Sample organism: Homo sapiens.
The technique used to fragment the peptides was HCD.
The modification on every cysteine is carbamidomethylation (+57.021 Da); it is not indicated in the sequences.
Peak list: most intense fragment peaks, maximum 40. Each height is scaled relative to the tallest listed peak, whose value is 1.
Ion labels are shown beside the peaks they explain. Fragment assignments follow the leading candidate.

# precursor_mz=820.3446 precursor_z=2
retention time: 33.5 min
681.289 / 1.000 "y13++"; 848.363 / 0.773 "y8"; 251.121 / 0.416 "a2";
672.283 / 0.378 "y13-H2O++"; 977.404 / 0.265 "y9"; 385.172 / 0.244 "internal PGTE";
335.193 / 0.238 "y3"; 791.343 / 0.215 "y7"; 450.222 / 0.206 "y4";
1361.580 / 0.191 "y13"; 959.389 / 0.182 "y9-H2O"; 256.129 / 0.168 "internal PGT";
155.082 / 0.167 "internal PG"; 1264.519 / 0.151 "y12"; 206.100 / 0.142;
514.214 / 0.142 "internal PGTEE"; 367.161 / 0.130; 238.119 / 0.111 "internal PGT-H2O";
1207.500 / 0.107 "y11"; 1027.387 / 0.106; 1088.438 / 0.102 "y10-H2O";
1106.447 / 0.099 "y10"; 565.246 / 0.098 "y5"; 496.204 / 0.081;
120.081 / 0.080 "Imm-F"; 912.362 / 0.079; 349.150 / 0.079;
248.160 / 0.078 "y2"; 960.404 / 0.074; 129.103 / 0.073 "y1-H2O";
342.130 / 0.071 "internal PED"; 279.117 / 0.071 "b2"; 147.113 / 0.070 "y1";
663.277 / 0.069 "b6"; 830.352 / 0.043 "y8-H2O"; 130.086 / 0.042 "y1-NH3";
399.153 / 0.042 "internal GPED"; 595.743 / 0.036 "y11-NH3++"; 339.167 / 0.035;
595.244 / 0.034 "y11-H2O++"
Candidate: MFPGTEEGPEDDSTK
Confidence: high, 99%
Modifications: none
Formula: C68H102N16O29S
Calculated monoisotopic mass: 1638.6719 Da
Precursor error: +1.7 ppm
Share of listed intensity explained: 89%
Backbone bonds with an ion: 12 of 14
Protein match: U6 snRNA phosphodiesterase 1 (USB1, Q9BQ65)
Location: 52-66